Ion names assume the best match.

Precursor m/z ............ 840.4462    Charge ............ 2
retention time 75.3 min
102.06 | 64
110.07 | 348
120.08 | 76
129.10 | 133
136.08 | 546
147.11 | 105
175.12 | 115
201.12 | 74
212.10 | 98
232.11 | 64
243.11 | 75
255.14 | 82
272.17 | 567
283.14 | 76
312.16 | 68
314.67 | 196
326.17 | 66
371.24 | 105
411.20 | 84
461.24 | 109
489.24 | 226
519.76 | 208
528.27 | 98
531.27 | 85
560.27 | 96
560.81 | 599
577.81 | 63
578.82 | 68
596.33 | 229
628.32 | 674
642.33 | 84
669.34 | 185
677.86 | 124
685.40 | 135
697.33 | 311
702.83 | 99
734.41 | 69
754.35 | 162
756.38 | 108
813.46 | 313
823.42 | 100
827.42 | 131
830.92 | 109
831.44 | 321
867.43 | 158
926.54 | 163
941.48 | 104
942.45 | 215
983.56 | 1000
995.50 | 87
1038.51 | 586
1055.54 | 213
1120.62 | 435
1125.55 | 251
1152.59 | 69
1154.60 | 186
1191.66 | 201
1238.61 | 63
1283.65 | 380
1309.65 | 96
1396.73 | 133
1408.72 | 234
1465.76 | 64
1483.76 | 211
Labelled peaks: {"175.12": "y1", "272.17": "y2", "371.24": "y3", "685.40": "y6", "813.46": "y7", "926.54": "y8", "983.56": "y9", "1120.62": "y10", "560.81": "y10²⁺", "1191.66": "y11", "596.33": "y11²⁺", "677.86": "y12²⁺", "734.41": "y13²⁺", "326.17": "b3", "489.24": "b4", "560.27": "b5", "697.33": "b6", "754.35": "b7", "867.43": "b8", "995.50": "b9", "1309.65": "b12", "1408.72": "b13", "255.14": "y2-NH3", "461.24": "a4", "669.34": "a6", "831.44": "p-H2O²⁺", "110.07": "imm. H", "136.08": "imm. Y"}
Interpretation: [-17.0265]-QTLYAHGIQSNLVPR
How sure: 0.99
Modified residues: cyclisation to pyroglutamate on the N-terminus
Formula: C75H118N22O22
Calculated monoisotopic mass: 1678.8791 Da
Precursor mass error: -0.7 ppm
Matched intensity: 57%
Backbone bonds with an ion: 11 of 14
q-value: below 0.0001
Measured neutral mass: 1678.878 Da
Probably co-isolated: LAEEREVDLVEISPNAQPPVC[+57.0215]R [z=3] - y4 531.27, y5 628.32, y6 756.38, y7 827.42, b8 942.45, y9 1038.51, b9 1055.54, y10 1125.55, b10 1154.60, b11 1283.65, b12 1396.73, b13 1483.76

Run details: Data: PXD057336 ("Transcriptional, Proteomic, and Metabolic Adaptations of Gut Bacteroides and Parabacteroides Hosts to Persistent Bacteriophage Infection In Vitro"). Digestion was done with trypsin. Run on Orbitrap Exploris 480, fragmented with HCD.